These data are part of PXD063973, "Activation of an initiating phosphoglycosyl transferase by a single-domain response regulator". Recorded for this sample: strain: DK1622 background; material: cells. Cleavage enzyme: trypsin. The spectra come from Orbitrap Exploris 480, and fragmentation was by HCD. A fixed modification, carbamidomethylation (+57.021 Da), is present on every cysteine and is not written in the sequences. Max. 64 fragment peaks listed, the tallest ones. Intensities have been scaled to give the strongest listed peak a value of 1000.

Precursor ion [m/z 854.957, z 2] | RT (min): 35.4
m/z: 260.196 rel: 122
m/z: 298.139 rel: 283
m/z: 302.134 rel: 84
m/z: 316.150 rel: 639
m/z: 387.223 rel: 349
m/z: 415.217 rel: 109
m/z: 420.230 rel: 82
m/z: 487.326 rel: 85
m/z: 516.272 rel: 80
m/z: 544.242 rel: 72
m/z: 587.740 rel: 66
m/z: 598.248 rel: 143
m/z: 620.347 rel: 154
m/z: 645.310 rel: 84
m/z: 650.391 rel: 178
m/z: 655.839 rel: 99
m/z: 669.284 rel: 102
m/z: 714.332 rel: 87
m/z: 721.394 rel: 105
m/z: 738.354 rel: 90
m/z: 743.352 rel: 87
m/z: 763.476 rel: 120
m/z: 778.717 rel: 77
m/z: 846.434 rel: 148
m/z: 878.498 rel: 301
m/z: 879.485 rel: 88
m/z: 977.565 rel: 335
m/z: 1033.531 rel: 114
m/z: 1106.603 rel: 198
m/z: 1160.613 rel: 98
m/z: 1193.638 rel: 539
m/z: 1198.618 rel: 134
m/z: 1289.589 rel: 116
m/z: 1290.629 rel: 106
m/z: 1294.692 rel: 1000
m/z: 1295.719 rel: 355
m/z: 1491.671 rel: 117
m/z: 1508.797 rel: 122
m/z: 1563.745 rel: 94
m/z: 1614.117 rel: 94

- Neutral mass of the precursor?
  The neutral mass is 1707.899 Da, from (m/z − 1.00728) × 2.

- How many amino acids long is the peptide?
  Number of residues: 15.

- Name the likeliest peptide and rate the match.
  #1 LSDVTSEVDIYNLLK (99%)

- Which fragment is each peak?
  260.196 [y2 +LK] | 487.326 [y4 +NL] | 650.391 [y5 +Y] | 763.476 [y6 +I] | 878.498 [y7 +D] | 977.565 [y8 +V] | 1106.603 [y9 +E] | 1193.638 [y10 +S] | 1294.692 [y11 +T] | 1508.797 [y13 +DV] | 316.150 [b3 +LSD] | 415.217 [b4 +V] | 516.272 [b5 +T] | 298.139 [b3-H2O] | 714.332 [b7-H2O] | 387.223 [a4] | 846.434 [precursor-NH3^2+] | 302.134 [int SDV]

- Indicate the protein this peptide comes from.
  DNA-directed RNA polymerase subunit beta (rpoB, Q1D7U3), residues 764 to 778.

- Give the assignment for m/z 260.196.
  m/z: 260.196 | Ion: y2 | Description: the last 2 residues (LK), charge 1+

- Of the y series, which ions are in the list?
  y2, y4, y5, y6, y7, y8, y9, y10, y11 and y13.